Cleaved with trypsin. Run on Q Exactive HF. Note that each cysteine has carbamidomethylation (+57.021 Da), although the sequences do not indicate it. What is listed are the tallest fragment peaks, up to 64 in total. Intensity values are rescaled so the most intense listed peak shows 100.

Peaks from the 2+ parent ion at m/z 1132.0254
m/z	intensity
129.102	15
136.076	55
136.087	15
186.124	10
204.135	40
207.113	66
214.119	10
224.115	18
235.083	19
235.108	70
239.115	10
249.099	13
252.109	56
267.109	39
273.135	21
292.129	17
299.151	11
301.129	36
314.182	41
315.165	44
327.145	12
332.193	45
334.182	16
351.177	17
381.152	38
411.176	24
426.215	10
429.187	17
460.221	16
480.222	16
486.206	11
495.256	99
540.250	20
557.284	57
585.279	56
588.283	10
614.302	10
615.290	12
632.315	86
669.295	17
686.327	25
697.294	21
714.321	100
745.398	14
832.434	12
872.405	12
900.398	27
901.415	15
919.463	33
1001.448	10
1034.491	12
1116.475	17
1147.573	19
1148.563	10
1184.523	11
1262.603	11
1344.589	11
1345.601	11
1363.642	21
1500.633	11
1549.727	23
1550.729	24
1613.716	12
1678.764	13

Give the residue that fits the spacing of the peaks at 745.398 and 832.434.
They sit 87.036 apart, and that matches serine (S) (residue mass 87.032).

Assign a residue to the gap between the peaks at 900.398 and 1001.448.
The observed gap, 101.050, agrees with the residue mass of threonine (T), 101.048.

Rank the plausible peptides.
AYVNHEWTDLDSSLHYQGK
Conf.: 99%

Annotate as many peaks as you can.
129.102 is y1-H2O, 136.076 is imm. Y, 186.124 is y2-H2O, 204.135 is y2, 207.113 is a2, 214.119 is internal-VN, 224.115 is internal-NH-CO, 235.108 is b2, 239.115 is internal-HE-CO, 249.099 is internal-HE-H2O, 252.109 is internal-NH, 267.109 is internal-HE, 273.135 is internal-HY-CO, 292.129 is internal-YQ, 301.129 is internal-HY, 314.182 is y3-H2O, 315.165 is y3-NH3, 332.193 is y3, 351.177 is internal-VNH, 381.152 is internal-NHE, 429.187 is internal-HYQ, 480.222 is internal-VNHE, 486.206 is internal-HYQG, 495.256 is y4, 557.284 is a5, 585.279 is b5, 632.315 is y5, 686.327 is a6, 697.294 is b6-NH3, 714.321 is b6, 745.398 is y6, 832.434 is y7, 872.405 is a7, 900.398 is b7, 919.463 is y8, 1001.448 is b8, 1034.491 is y9, 1116.475 is b9, 1147.573 is y10, 1262.603 is y11, 1344.589 is b11, 1345.601 is b11+i, 1363.642 is y12, 1500.633 is b13-H2O, 1549.727 is y13, 1550.729 is y13+i, 1613.716 is b14-H2O, 1678.764 is y14

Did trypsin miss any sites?
No.